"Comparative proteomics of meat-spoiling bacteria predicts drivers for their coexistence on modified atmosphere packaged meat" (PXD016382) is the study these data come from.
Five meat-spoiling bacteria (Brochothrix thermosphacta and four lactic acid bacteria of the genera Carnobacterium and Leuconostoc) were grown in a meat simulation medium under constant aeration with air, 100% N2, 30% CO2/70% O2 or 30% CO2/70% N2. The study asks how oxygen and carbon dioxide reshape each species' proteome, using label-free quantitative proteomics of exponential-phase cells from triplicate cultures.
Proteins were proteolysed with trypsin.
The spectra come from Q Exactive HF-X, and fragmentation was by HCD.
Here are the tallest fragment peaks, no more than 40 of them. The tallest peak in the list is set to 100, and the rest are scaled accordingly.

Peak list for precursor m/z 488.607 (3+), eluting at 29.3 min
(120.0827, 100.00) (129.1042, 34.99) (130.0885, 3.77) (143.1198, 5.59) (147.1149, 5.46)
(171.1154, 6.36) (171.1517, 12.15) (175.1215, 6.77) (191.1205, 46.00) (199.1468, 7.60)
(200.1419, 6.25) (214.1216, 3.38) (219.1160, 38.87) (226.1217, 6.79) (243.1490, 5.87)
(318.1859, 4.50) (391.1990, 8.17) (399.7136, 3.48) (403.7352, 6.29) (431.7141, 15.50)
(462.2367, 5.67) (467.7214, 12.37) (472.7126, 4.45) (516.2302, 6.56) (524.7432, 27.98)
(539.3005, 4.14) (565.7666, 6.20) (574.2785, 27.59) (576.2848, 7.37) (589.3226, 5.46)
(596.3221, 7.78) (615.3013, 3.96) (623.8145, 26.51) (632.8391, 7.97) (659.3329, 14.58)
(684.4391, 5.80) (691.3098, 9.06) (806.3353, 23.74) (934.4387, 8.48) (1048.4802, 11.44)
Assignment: AKSPDSGHPVELVK
ID confidence: good
Alternative assignments: none close
Elemental formula: C64H106N18O21; Monoisotopic mass: 1462.7780 Da; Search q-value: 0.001; Source protein: Methionine--tRNA ligase (metS, A0A1D2KGM5); Residues: 156-169; Species: Brochothrix thermosphacta; Order taken from the database: A1-K2, P4-H8, P9-V13
Marked peaks: y1-H2O (129.10); y1-NH3 (130.09); y1 (147.11); b2 (200.14); y11++ (589.32); y12++ (632.84); y6 (684.44)
Looks chimeric with: FAVVNKDDNASER/3 at m/z 488.91, with y1 (175.12); b2 (219.12); b3 (318.19); y3 (391.20); y4 (462.24); y5 (576.28); y6 (691.31); y7 (806.34); y8 (934.44); y9 (1048.48)